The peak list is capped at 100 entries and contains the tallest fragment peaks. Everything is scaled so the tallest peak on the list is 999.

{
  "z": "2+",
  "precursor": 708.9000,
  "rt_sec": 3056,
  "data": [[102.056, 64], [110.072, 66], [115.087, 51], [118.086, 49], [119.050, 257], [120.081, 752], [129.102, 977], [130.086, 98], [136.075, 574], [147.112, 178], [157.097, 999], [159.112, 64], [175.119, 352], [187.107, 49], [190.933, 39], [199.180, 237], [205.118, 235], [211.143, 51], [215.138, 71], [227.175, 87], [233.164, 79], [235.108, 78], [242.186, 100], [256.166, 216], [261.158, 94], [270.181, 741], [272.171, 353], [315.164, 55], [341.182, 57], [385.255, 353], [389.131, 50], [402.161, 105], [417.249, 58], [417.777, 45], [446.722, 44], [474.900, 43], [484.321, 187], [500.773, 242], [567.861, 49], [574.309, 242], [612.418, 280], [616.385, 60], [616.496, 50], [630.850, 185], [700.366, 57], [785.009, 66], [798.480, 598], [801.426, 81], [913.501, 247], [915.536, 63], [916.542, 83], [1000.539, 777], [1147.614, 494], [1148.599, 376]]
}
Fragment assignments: [(175.12, "y1"), (272.17, "y2"), (385.26, "y3"), (484.32, "y4"), (612.42, "y5"), (798.48, "y7"), (913.50, "y8"), (1000.54, "y9"), (500.77, "y9(2+)"), (1147.61, "y10"), (574.31, "y10(2+)"), (630.85, "y11(2+)"), (157.10, "b1"), (270.18, "b2"), (417.25, "b3"), (129.10, "a1"), (242.19, "a2"), (211.14, "int IP"), (233.16, "int LF-CO"), (235.11, "int FS"), (261.16, "int LF"), (315.16, "int GEK"), (389.13, "int SDGE"), (102.06, "imm. E"), (120.08, "imm. F")]
Proposed peptide: [Carbamyl]-LLFSDGEKVIPR - 90%
Modifications: carbamylation on the N-terminus | Monoisotopic mass: 1415.7773 Da | Share of listed intensity explained: 71% | Source protein: Deoxynucleotidyltransferase terminal-interacting protein 1 (DNTTIP1, Q9H147) | Location: 127-138 | Protein's organism: Homo sapiens | Measured neutral mass: 1415.785 Da | Order not shown by the fragments: G6-E7

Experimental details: organism=Homo sapiens. The sample: material: lung tissue; clinical group: lung squamous cell carcinoma tumor; method: label-free LC-MS/MS, Q Exactive, basic reversed-phase fractionation; fraction: bRPLC fraction 01. Digestion was done with trypsin. The experiment used HCD for fragmentation.